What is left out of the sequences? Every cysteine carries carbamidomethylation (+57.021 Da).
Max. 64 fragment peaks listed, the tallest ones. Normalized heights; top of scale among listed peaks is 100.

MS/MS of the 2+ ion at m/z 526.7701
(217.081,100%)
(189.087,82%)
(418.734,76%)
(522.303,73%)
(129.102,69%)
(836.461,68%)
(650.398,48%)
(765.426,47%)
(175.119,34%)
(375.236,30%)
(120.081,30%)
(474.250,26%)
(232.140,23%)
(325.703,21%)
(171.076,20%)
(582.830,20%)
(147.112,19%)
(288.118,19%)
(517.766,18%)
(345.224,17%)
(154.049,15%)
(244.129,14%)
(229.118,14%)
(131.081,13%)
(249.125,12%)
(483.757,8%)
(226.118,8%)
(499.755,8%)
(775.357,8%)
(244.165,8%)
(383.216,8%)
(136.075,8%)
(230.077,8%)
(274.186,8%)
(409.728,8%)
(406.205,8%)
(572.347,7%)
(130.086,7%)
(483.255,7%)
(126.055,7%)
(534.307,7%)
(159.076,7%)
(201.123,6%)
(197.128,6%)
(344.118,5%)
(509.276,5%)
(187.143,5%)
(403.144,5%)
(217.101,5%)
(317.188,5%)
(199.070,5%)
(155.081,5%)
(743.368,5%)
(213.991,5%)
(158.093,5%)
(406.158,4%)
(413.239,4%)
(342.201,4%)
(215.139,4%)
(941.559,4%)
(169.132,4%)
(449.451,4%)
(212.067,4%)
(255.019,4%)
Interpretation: SEADKFTVR
Confidence: 99%
Elemental formula: C45H73N13O16
Source protein: Immunoglobulin superfamily member 6 (IGSF6, O95976)
Residues: 85-93
Organism: Homo sapiens
Neutral mass: 1051.526 Da
Stretches of unproven order: none
Assignments:
120.081 → Imm-F
158.093 → y(1)-NH3
175.119 → y(1)
189.087 → a(2)
199.070 → b(2)-H2O
201.123 → int TV
217.081 → b(2)
244.129 → int DK
249.125 → int FT
274.186 → y(2)
288.118 → b(3)
317.188 → y(5)-NH3²⁺
325.703 → y(5)²⁺
375.236 → y(3)
383.216 → y(6)²⁺
403.144 → b(4)
409.728 → y(7)-H2O²⁺
418.734 → y(7)²⁺
474.250 → y(8)-H2O²⁺
483.255 → y(8)²⁺
483.757 → y(8)²⁺ M+1
517.766 → prec-H2O²⁺
522.303 → y(4)
650.398 → y(5)
765.426 → y(6)
836.461 → y(7)

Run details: The specimen is from Homo sapiens. The proteins underwent trypsin digestion. Dissociation method: HCD.